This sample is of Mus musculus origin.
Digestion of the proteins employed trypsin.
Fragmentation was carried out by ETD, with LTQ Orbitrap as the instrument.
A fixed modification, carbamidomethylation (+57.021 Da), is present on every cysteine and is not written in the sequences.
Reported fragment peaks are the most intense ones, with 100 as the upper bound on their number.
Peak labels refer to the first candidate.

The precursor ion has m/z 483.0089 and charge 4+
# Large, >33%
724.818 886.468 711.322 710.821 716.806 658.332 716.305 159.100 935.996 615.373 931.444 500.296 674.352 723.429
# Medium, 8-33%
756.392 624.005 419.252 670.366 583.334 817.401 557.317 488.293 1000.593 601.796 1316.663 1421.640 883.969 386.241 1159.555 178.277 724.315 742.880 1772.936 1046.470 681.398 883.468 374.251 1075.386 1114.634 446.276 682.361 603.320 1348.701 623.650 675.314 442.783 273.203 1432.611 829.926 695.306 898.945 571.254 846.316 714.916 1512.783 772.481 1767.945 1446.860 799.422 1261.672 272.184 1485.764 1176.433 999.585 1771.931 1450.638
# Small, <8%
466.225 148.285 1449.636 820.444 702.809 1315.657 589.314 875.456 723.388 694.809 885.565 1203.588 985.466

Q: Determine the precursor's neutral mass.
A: Evaluating 4 × (m/z − 1.00728) gives 1928.006 Da.

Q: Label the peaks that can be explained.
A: 159.100 (z1+), 272.184 (z2+), 419.252 (z3+), 615.373 (z5+), 386.241 (z6++), 442.783 (z7++), 999.585 (z8+), 500.296 (z8++), 557.317 (z9++), 674.352 (z11++), 742.880 (z12++), 799.422 (z13++), 883.468 (z15++), 589.314 (z15+++), 446.276 (c4+), 583.334 (c5+), 670.366 (c6+), 817.401 (c7+), 931.444 (c8+), 466.225 (c8++), 1046.470 (c9+), 1159.555 (c10+), 1315.657 (c11+), 658.332 (c11++), 756.392 (c13++), 829.926 (c14++), 1771.931 (c15+), 886.468 (c15++), 772.481 (z6+H+), 885.565 (z7+H+), 1000.593 (z8+H+), 1114.634 (z9+H+), 1261.672 (z10+H+), 1348.701 (z11+H+), 1485.764 (z12+H+), 883.969 (z15++ 13C), 1772.936 (c15+ 13C)

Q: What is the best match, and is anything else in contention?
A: FAPLHSM(ox)NDLRVPFIR, probability 99%

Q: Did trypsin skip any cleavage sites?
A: 1 (after R11).

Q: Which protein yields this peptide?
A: Ubiquinone biosynthesis O-methyltransferase, mitochondrial (Coq3, Q8BMS4), residues 115 to 130.

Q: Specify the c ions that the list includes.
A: c4, c5, c6, c7, c8, c9, c10, c11, c13, c14 and c15.